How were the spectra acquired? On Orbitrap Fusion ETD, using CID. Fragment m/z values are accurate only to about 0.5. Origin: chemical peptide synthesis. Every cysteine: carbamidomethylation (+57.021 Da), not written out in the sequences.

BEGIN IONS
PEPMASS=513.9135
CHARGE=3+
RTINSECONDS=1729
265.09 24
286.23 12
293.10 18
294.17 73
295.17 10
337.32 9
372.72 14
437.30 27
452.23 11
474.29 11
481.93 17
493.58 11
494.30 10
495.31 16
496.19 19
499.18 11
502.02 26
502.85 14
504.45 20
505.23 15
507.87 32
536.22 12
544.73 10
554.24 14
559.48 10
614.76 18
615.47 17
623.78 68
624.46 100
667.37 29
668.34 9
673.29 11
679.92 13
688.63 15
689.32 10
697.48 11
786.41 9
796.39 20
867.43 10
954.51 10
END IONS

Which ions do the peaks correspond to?
- 294.17: y2 +FK
- 554.24: y4 +ME
- 667.37: y5 +L
- 796.39: y6 +E
- 867.43: y7 +A
- 624.46: y10++ +KDH
- 293.10: b2 +YE
- 536.22: b4 +KD
- 673.29: b5 +H
- 337.32: b5++
- 372.72: b6++ +A
- 437.30: b7++ +E
- 559.48: b9++ +LM
- 623.78: b10++ +E
- 697.48: b11++ +F
- 679.92: y11-H2O++
- 614.76: b10-H2O++
- 265.09: a2
- 507.87: parent-H2O+++
- 668.34: y5 iso1

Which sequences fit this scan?
YEKDHAELMEFK, 99%

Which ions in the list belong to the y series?
y2, y4, y5, y6, y7 and y10.

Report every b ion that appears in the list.
b2, b4, b5, b6, b7, b9, b10 and b11.